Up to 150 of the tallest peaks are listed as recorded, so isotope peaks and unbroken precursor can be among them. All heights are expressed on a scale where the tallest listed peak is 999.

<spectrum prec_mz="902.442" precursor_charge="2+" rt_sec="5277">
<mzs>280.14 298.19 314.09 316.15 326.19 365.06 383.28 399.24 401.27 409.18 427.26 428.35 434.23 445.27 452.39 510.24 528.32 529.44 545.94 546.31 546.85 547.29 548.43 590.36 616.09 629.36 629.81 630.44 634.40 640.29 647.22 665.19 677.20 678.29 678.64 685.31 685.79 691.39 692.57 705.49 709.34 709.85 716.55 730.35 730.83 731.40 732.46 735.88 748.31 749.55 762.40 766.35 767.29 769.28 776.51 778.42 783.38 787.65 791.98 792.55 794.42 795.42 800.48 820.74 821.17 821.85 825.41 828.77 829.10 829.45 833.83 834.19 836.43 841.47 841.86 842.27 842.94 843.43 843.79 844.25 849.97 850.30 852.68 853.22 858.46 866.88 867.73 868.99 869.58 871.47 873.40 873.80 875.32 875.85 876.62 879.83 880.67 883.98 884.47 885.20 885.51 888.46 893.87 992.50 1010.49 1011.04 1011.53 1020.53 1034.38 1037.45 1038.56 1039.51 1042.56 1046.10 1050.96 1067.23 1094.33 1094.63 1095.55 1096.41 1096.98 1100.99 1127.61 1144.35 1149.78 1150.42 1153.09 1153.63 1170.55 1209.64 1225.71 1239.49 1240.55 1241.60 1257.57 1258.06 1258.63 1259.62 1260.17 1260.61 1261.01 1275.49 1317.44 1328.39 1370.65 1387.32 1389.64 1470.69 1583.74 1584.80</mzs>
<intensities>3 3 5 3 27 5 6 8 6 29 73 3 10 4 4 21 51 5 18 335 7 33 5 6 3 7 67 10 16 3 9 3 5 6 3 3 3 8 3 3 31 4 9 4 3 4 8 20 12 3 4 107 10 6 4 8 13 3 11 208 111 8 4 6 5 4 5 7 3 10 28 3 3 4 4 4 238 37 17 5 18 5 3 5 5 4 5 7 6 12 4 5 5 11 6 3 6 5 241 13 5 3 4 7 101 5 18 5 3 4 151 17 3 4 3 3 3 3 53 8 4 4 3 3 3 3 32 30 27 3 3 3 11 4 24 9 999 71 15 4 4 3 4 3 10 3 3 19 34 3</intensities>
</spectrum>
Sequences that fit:
1. [+304.2071]-ELSC[+57.0215]PFGYPDLTT, 0.99
Modifications: a TMTpro tag on the N-terminus and carbamidomethylation on C4
Molecular formula: C75[13C]7H123N15[15N]2O26S
Theoretical neutral mass: 1802.8721 Da
Intensity explained: 55%
Source protein: Methyltransferase (KY5_6657, A0A291QJQ8)
Location: 194-206
Peptide ends: one end was not made by the enzyme
Residues the ladder does not order: E1-L2, P5-F6, P9-L11
Matched peaks: 528.32 -> y5-H2O | 529.44 -> y5-H2O+i | 546.31 -> y5 | 709.34 -> y6 | 766.35 -> y7 | 767.29 -> y7+i | 794.42 -> b4 | 795.42 -> b4+i | 1010.49 -> y9 | 1038.56 -> b6 | 1039.51 -> b6+i | 1095.55 -> b7 | 1096.41 -> b7+i | 1170.55 -> y10 | 1257.57 -> y11 | 1258.63 -> b8 | 1259.62 -> b8+i | 1583.74 -> b11 | 1584.80 -> b11+i

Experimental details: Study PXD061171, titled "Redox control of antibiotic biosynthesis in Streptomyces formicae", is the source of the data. Organism of origin: Streptomyces formicae. Conditions of this sample: material: whole-cell biomass; medium: SFM agar; time: 5 days growth. Protein digestion was performed with trypsin. MS instrument: Orbitrap Eclipse | fragmentation: CID. The fragment scans are low resolution (about ±0.5 m/z).